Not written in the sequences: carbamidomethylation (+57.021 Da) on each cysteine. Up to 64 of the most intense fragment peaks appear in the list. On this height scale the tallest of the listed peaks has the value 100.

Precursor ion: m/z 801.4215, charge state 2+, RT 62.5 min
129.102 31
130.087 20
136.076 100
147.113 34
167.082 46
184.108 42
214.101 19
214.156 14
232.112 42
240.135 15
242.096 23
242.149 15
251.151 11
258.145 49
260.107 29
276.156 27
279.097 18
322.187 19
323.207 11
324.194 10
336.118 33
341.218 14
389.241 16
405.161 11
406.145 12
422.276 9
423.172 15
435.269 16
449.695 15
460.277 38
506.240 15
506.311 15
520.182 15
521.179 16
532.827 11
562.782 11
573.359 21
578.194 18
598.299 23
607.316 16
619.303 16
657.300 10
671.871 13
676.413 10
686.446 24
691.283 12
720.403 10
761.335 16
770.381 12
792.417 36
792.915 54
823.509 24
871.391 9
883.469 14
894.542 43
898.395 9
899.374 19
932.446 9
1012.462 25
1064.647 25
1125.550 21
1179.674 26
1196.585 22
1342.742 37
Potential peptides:
- QMYDGIAHLIALEK (secure)
PTMs: none
Elemental formula: C72H116N18O21S
Calculated mass: 1600.8283 Da
Explained intensity: 78%
Measured neutral mass: 1600.828 Da
Peak annotations: 129.102 y(1)-H2O, 130.087 y(1)-NH3, 136.076 immonium Y, 147.113 y(1), 232.112 a(2), 242.096 b(2)-H2O, 242.149 int GIA, 251.151 int HL, 258.145 y(2)-H2O, 260.107 b(2), 276.156 y(2), 279.097 int YD, 322.187 int IAH, 336.118 int YDG, 389.241 y(3), 405.161 b(3)-H2O, 406.145 b(3)-NH3, 423.172 b(3), 435.269 int IAHL, 449.695 b(8)-H2O++, 460.277 y(4), 506.240 b(9)-H2O++, 520.182 b(4)-H2O, 532.827 y(10)++, 562.782 b(10)-H2O++, 573.359 y(5), 578.194 b(5)-NH3, 598.299 b(11)-H2O++, 671.871 y(12)++, 686.446 y(6), 691.283 b(6)-NH3, 761.335 b(7)-H2O, 792.417 p-H2O++, 792.915 p-NH3++, 823.509 y(7), 894.542 y(8), 898.395 b(8)-H2O, 899.374 b(8)-NH3, 1012.462 b(9)-NH3, 1064.647 y(10), 1125.550 b(10)-NH3, 1179.674 y(11), 1196.585 b(11)-NH3, 1342.742 y(12)

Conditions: The enzyme used for digestion was trypsin. The peptide ions were fragmented by HCD.